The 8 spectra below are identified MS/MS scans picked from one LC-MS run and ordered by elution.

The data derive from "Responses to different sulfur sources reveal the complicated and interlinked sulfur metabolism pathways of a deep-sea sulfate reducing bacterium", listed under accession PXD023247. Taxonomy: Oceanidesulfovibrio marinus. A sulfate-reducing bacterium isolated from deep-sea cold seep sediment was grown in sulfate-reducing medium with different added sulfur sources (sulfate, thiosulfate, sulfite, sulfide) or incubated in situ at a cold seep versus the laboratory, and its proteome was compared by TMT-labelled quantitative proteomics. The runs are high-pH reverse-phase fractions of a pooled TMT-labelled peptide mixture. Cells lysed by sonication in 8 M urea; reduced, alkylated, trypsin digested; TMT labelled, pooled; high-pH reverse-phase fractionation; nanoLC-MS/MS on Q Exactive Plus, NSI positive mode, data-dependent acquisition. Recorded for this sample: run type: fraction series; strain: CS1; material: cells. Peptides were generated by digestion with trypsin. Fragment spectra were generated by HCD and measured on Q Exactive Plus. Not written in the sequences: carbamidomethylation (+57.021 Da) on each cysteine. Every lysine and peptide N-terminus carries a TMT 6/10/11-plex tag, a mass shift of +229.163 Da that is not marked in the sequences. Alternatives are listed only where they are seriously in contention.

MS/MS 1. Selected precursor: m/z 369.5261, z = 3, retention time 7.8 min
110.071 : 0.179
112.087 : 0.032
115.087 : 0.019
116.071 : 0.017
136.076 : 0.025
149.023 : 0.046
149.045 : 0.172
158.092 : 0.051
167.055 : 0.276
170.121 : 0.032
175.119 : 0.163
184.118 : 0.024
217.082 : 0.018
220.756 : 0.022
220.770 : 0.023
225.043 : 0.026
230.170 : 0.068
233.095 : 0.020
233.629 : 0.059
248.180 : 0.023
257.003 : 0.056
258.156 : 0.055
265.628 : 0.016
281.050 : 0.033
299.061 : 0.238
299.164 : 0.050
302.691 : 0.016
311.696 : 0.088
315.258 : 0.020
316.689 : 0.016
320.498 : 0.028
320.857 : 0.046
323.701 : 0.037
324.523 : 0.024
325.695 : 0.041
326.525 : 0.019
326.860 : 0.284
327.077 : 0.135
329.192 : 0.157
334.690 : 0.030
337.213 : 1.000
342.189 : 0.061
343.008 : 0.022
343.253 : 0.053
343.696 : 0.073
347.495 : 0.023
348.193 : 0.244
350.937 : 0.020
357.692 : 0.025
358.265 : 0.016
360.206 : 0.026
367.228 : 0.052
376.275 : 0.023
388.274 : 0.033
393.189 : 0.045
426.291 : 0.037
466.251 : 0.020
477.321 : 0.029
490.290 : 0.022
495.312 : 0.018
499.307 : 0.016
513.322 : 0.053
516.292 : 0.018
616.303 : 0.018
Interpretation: LM(ox)SHAM(ox)R (confidence 90%)
Peak assignments: 110.071 [immonium H] | 112.087 [immonium R-NH3] | 158.092 [y1-NH3] | 175.119 [y1] | 230.170 [tag ion] | 233.629 [y4-CH4SO^2] | 258.156 [y2-CH4SO] | 265.628 [y4^2] | 315.258 [a1] | 329.192 [y3-CH4SO] | 343.253 [b1] | 348.193 [prec-CH4SO^3] | 357.692 [b4^2] | 393.189 [y3] | 426.291 [b2-CH4SO] | 466.251 [y4-CH4SO] | 490.290 [b2] | 513.322 [b3-CH4SO]

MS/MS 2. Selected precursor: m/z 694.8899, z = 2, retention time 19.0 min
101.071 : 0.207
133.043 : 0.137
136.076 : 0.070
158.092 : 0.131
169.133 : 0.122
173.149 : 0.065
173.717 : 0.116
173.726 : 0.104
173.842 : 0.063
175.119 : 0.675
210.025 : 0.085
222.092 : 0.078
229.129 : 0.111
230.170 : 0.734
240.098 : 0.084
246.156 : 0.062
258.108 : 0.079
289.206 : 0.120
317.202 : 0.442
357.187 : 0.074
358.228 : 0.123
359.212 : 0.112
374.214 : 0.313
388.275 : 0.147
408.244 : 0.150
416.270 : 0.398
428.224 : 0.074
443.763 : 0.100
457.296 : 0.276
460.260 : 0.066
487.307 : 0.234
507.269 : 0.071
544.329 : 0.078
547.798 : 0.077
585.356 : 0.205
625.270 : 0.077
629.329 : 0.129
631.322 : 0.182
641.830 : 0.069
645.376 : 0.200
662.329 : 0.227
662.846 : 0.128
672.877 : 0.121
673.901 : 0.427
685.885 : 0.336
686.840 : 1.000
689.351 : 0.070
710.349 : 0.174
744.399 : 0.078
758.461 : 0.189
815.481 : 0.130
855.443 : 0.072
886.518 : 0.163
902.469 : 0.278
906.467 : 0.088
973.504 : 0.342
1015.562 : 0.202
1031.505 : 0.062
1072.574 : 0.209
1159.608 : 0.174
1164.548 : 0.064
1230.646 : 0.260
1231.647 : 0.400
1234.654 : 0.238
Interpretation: SVAGTIGAEQAR (confidence 99%)
Peak assignments: 101.071 [immonium Q] | 158.092 [y1-NH3] | 175.119 [y1] | 229.129 [y2-NH3] | 230.170 [tag ion] | 240.098 [int. EQ-H2O] | 246.156 [y2] | 258.108 [int. EQ] | 289.206 [a1] | 317.202 [b1] | 357.187 [y3-NH3] | 374.214 [y3] | 388.275 [a2] | 416.270 [b2] | 487.307 [b3] | 544.329 [b4] | 631.322 [y6] | 645.376 [b5] | 685.885 [prec-H2O^2] | 744.399 [y7] | 758.461 [b6] | 815.481 [b7] | 886.518 [b8] | 902.469 [y9] | 973.504 [y10] | 1015.562 [b9] | 1072.574 [y11]

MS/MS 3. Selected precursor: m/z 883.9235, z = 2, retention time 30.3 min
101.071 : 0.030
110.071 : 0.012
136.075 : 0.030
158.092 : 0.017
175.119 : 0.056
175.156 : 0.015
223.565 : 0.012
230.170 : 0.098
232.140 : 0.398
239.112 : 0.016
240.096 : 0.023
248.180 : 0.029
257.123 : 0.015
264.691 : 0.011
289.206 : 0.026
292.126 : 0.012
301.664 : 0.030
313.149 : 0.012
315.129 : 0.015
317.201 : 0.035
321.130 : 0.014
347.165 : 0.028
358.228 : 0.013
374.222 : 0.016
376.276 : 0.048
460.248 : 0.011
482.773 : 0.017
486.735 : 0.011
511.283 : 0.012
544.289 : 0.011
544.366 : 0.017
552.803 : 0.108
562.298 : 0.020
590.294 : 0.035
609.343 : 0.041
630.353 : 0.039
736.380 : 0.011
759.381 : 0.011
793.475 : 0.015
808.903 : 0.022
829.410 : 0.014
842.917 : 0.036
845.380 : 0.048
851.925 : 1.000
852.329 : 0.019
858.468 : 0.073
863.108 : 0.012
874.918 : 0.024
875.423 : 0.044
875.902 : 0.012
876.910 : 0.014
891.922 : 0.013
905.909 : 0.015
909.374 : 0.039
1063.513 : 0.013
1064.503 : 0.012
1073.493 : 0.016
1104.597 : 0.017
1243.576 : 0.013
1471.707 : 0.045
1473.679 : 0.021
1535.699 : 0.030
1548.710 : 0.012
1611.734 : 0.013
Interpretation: SGSEM(ox)GDVEAVLDGR (confidence 99%)
Peak assignments: 158.092 [y1-NH3] | 175.119 [y1] | 230.170 [tag ion] | 232.140 [y2] | 289.206 [a1] | 317.201 [b1] | 347.165 [y3] | 374.222 [b2] | 460.248 [y4] | 562.298 [a4] | 590.294 [b4] | 630.353 [y6] | 845.380 [b7-CH4SO] | 851.925 [prec-CH4SO^2] | 858.468 [y8] | 874.918 [prec-H2O^2] | 875.423 [prec-H2O^2 M+1] | 909.374 [b7] | 1073.493 [b9-CH4SO] | 1471.707 [b13-CH4SO] | 1535.699 [b13]

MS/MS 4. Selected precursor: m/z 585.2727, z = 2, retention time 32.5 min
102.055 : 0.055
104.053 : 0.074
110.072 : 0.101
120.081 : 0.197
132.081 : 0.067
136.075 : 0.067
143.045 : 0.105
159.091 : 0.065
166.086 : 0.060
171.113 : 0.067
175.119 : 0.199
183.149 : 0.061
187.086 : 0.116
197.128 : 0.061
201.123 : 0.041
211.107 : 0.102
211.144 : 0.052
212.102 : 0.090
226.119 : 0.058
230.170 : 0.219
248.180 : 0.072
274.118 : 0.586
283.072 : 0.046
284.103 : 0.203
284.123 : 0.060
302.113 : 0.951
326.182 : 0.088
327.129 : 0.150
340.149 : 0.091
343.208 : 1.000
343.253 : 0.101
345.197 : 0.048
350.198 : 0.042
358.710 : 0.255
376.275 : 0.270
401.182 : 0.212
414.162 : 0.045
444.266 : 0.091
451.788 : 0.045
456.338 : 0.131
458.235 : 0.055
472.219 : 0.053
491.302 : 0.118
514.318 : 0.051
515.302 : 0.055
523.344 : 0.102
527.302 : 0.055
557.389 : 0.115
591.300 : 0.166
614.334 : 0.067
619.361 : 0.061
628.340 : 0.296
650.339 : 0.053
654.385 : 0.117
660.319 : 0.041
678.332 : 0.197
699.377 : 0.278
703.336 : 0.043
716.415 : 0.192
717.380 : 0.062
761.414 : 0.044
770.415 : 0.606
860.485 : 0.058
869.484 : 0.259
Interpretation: DVM(ox)SPNDF (confidence 90%)
Peak assignments: 104.053 [immonium M] | 120.081 [immonium F] | 166.086 [y1] | 230.170 [tag ion] | 345.197 [b1] | 444.266 [b2] | 527.302 [b3-CH4SO] | 591.300 [b3] | 614.334 [b4-CH4SO] | 650.339 [a4] | 660.319 [b4-H2O] | 678.332 [b4]

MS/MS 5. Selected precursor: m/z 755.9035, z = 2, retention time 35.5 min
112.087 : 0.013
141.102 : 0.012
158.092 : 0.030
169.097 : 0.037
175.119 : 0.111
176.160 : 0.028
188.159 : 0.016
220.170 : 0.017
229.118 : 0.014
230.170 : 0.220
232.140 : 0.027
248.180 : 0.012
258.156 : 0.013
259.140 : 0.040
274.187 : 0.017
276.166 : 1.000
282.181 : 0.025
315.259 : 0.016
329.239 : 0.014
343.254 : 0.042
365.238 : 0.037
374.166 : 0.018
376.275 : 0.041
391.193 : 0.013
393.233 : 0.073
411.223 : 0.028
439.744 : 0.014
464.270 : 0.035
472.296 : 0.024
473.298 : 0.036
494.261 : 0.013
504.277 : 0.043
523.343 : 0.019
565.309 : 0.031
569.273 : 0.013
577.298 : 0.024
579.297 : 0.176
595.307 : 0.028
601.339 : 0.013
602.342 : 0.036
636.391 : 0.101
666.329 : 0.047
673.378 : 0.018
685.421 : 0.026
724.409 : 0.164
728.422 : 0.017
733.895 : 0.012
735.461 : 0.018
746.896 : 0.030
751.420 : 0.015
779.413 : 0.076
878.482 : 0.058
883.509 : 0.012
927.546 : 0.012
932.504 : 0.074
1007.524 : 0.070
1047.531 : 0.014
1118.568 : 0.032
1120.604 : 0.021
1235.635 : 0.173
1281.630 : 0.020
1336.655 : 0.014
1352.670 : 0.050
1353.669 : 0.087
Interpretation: YADSIVELDTR (confidence 99%)
Peak assignments: 112.087 [immonium R-NH3] | 158.092 [y1-NH3] | 175.119 [y1] | 229.118 [int. VE] | 230.170 [tag ion] | 258.156 [y2-H2O] | 259.140 [y2-NH3] | 276.166 [y2] | 365.238 [a1] | 374.166 [y3-NH3] | 391.193 [y3] | 393.233 [b1] | 464.270 [b2] | 504.277 [y4] | 579.297 [b3] | 666.329 [b4] | 746.896 [prec-H2O^2] | 751.420 [a5] | 779.413 [b5] | 878.482 [b6] | 932.504 [y8] | 1007.524 [b7] | 1047.531 [y9] | 1118.568 [y10] | 1120.604 [b8] | 1235.635 [b9]

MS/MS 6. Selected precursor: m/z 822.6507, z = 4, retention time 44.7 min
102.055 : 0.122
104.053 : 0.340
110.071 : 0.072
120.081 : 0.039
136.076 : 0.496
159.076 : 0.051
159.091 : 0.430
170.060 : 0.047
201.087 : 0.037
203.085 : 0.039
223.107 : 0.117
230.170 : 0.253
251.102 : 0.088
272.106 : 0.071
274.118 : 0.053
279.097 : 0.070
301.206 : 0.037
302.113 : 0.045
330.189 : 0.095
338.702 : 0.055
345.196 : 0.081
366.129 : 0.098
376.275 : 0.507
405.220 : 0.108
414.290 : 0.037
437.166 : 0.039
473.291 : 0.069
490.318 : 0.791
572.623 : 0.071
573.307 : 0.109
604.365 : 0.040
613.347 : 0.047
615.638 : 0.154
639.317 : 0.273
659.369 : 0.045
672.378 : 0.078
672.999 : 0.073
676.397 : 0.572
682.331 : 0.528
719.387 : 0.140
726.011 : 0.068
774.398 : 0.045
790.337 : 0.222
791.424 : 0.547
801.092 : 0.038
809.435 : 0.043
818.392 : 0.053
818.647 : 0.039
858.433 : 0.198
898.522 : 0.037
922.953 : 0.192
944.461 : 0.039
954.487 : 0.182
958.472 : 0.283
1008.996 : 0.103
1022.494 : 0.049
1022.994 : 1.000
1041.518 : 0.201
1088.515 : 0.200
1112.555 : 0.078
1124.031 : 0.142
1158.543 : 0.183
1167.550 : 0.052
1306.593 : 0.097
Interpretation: DVEVHLFRPDYDEAEMASYDWNK (confidence 99%)
Peak assignments: 102.055 [immonium E] | 104.053 [immonium M] | 110.071 [immonium H] | 120.081 [immonium F] | 136.076 [immonium Y] | 159.076 [int. AS] | 159.091 [immonium W] | 201.087 [int. EA] | 203.085 [int. MA] | 223.107 [int. SY-CO] | 230.170 [tag ion] | 251.102 [int. SY] | 274.118 [int. DW-CO] | 279.097 [int. DY] | 302.113 [int. DW] | 330.189 [y3-NH3^2] | 338.702 [y3^2] | 345.196 [b1] | 366.129 [int. SYD] | 376.275 [y1] | 405.220 [b5^2] | 437.166 [int. ASYD] | 473.291 [y2-NH3] | 490.318 [y2] | 572.623 [b12^3] | 573.307 [b3] | 613.347 [b8^2] | 615.638 [b13^3] | 639.317 [b14^3] | 659.369 [y3-NH3] | 672.378 [b4] | 676.397 [y3] | 682.331 [b15^3] | 719.387 [b10^2] | 726.011 [b16^3] | 774.398 [y4-NH3] | 791.424 [y4] | 809.435 [b5] | 818.392 [prec-NH3^4] | 818.647 [prec-NH3^4 M+1] | 858.433 [b12^2] | 922.953 [b13^2] | 954.487 [y5] | 958.472 [b14^2] | 1022.994 [b15^2] | 1041.518 [y6] | 1088.515 [b16^2] | 1112.555 [y7] | 1124.031 [b17^2] | 1158.543 [b18-H2O^2] | 1167.550 [b18^2] | 1306.593 [b20^2]

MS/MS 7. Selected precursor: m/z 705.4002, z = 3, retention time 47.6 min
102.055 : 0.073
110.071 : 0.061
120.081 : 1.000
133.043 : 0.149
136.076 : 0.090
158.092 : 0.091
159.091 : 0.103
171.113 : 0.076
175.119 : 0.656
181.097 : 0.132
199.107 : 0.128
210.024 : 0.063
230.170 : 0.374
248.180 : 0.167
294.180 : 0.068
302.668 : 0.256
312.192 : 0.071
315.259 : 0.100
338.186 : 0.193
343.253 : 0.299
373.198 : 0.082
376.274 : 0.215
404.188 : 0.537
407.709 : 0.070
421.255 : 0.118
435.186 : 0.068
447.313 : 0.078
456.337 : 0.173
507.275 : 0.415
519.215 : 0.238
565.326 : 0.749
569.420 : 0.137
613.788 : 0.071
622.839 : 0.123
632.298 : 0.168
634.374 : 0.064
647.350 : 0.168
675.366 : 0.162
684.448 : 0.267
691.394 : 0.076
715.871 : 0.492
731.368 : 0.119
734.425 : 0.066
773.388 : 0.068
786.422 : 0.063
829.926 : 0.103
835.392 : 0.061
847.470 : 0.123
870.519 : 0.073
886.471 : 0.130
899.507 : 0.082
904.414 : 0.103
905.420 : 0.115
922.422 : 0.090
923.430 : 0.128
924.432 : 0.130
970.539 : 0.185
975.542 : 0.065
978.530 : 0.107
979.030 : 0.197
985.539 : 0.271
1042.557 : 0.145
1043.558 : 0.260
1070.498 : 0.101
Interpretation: LLLDGEDAAAIRPEVFR (confidence 99%)
Peak assignments: 102.055 [immonium E] | 120.081 [immonium F] | 158.092 [y1-NH3] | 175.119 [y1] | 230.170 [tag ion] | 315.259 [a1] | 343.253 [b1] | 421.255 [y3] | 456.337 [b2] | 565.326 [y10^2] | 569.420 [b3] | 622.839 [y11^2] | 647.350 [y5] | 684.448 [b4] | 715.871 [y13^2] | 734.425 [b12^2] | 773.388 [y14^2] | 786.422 [y6-NH3] | 829.926 [y15^2] | 847.470 [b14^2] | 870.519 [b6] | 886.471 [y16^2] | 899.507 [y7-NH3] | 970.539 [b16^2] | 985.539 [b7]
Further peaks fit a co-eluting peptide: YNPACSFPTIVLNGGDR [z=3] - 404.188 [y4] | 507.275 [b2] | 675.366 [b4] | 835.392 [b5] | 922.422 [b6]

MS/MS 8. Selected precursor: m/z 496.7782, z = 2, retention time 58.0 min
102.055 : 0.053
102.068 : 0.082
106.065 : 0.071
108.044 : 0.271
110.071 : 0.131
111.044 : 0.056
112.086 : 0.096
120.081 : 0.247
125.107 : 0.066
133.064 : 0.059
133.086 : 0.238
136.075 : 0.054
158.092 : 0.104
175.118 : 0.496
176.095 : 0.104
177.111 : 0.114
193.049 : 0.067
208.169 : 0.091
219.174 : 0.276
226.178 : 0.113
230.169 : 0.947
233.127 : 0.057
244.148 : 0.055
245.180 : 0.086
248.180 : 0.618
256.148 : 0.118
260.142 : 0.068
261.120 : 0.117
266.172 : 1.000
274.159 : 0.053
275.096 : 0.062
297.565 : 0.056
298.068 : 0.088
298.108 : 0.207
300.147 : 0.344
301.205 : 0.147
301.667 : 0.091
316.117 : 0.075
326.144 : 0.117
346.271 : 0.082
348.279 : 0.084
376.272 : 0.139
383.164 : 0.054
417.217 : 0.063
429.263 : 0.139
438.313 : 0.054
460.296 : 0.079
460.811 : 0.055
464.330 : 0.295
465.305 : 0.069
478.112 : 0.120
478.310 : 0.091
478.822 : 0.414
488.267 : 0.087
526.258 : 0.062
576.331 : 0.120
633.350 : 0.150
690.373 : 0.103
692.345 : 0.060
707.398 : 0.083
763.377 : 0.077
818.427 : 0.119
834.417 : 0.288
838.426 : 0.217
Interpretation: AQFGGQR (confidence 99%)
Peak assignments: 112.086 [immonium R-NH3] | 120.081 [immonium F] | 158.092 [y1-NH3] | 175.118 [y1] | 230.169 [tag ion] | 301.205 [b1] | 417.217 [y4] | 429.263 [b2] | 488.267 [prec-NH3^2] | 576.331 [b3] | 633.350 [b4] | 690.373 [b5] | 692.345 [y6] | 818.427 [b6]